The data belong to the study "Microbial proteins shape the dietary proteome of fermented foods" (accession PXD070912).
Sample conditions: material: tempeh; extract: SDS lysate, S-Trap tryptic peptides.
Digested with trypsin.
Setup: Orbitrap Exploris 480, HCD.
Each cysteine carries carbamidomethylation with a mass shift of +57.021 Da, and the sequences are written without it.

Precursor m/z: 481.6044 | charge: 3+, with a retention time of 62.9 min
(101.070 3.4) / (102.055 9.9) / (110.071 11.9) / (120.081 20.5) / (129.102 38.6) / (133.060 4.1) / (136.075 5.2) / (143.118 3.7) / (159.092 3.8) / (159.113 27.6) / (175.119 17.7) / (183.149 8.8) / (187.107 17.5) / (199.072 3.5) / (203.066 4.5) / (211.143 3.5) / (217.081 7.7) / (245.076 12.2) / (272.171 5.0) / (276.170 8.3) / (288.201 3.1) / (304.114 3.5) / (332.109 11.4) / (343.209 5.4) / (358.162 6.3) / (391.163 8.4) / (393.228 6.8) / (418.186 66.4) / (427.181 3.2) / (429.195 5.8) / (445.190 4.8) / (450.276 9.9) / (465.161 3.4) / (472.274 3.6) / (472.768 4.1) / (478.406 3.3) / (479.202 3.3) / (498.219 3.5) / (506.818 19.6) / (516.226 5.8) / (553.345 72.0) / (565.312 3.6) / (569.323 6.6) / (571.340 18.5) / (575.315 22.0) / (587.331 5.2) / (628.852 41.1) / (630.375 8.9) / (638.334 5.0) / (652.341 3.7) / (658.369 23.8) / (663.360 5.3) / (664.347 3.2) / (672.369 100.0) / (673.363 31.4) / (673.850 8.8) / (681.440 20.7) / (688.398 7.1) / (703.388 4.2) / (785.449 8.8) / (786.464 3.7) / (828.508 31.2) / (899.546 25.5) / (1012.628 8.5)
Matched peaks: [(175.119, "y1"), (272.171, "y2"), (343.209, "y3"), (553.345, "y5"), (681.440, "y6"), (828.508, "y7"), (899.546, "y8"), (450.276, "y8^2+"), (1012.628, "y9"), (506.818, "y9^2+"), (571.340, "y10^2+"), (628.852, "y11^2+"), (672.369, "y12^2+"), (187.107, "b2"), (663.360, "y12-H2O^2+"), (159.113, "a2"), (183.149, "PI-CO internal"), (203.066, "SD internal"), (211.143, "PI internal"), (217.081, "DE-CO internal"), (245.076, "DE internal"), (276.170, "FK internal"), (332.109, "SDE internal"), (358.162, "DEL internal"), (429.195, "DELA internal"), (445.190, "SDEL internal"), (102.055, "Imm-E"), (120.081, "Imm-F")]
Ranked matches:
  VSDELAFKPIAPR (confident)
Modified residues: none
Calculated monoisotopic mass: 1441.7929 Da
Mass error: -1.1 ppm
Share of listed intensity explained: 61%
Precursor neutral mass: 1441.791 Da